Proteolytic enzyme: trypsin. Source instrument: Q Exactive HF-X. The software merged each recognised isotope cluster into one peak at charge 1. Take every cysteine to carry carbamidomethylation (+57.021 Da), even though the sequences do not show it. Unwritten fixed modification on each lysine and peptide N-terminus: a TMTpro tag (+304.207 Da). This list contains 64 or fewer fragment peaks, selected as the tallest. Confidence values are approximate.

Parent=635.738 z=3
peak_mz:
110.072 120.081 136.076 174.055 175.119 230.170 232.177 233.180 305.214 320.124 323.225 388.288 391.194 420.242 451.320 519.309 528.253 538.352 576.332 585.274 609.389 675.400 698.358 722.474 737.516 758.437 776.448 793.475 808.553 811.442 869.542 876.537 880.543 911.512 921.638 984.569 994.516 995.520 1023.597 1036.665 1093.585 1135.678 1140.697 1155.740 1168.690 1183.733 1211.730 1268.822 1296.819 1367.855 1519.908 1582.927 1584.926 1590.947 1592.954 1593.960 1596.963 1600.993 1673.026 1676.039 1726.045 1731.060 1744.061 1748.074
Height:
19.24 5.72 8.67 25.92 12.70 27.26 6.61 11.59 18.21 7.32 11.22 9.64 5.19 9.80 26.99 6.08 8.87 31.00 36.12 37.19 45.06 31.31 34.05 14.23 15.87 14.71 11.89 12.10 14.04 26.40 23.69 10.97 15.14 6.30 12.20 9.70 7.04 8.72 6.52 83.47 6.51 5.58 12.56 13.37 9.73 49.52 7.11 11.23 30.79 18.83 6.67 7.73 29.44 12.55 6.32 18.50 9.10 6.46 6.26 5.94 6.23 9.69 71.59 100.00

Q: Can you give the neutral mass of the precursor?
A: The calculation (m/z − 1.00728) × 3 returns 1904.192 Da.

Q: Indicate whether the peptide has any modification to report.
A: No, nothing to report.

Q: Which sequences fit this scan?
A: KALDFIASK
How sure: very strong, 99%

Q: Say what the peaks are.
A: [(1036.665, "b4"), (1183.733, "b5"), (609.389, "y3"), (576.332, "y8-NH3++"), (538.352, "y2"), (1296.819, "b6"), (451.320, "y1"), (869.542, "y5"), (1367.855, "b7"), (305.214, "whole tag"), (737.516, "b1"), (722.474, "y4"), (808.553, "b2"), (1155.740, "a5"), (921.638, "b3"), (1268.822, "a6"), (1168.690, "y8"), (984.569, "y6"), (120.081, "immonium F")]